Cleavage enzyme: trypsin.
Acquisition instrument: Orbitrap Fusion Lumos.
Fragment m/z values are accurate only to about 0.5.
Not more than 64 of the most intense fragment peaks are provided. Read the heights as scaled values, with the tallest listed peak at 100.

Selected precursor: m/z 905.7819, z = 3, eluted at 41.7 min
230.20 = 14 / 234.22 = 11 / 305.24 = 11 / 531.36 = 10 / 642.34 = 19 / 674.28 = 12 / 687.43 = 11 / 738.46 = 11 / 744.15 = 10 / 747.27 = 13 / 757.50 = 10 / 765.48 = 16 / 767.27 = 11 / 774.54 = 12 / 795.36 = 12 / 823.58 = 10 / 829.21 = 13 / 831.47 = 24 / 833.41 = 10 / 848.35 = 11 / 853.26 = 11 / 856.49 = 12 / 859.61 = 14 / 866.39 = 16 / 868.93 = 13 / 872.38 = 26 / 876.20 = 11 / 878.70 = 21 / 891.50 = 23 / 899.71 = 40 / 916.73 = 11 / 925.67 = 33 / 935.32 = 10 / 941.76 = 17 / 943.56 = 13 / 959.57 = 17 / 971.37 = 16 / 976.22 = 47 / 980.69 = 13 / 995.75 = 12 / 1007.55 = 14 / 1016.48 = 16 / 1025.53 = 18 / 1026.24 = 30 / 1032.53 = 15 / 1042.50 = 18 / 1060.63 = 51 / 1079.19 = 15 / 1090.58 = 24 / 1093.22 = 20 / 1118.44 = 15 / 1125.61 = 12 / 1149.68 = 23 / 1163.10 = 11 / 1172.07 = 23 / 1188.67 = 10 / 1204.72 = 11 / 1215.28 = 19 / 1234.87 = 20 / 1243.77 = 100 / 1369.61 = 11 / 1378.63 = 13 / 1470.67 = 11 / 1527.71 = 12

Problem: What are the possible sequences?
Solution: {"TKGSYEVTGSDDETGKTQGSGVLLASK": "near certain"}

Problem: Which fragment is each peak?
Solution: 1243.77 = y25^2; 1060.63 = y11; 976.22 = y20^2; 899.71 = p-H2O^3; 925.67 = y19^2; 872.38 = y26^3; 831.47 = y9; 1149.68 = b23^2; 1093.22 = b22^2; 1215.28 = y24^2; 1025.53 = y21^2; 959.57 = y10; 971.37 = b19^2; 765.48 = b7; 866.39 = b8; 230.20 = b2; 1527.71 = b15; 1125.61 = b11; 774.54 = y8; 848.35 = b8-H2O; 1470.67 = b14; 687.43 = y7; 738.46 = y15^2; 1369.61 = b13; 234.22 = y2; 305.24 = y3; 757.50 = y8-NH3; 1188.67 = y12; 531.36 = y5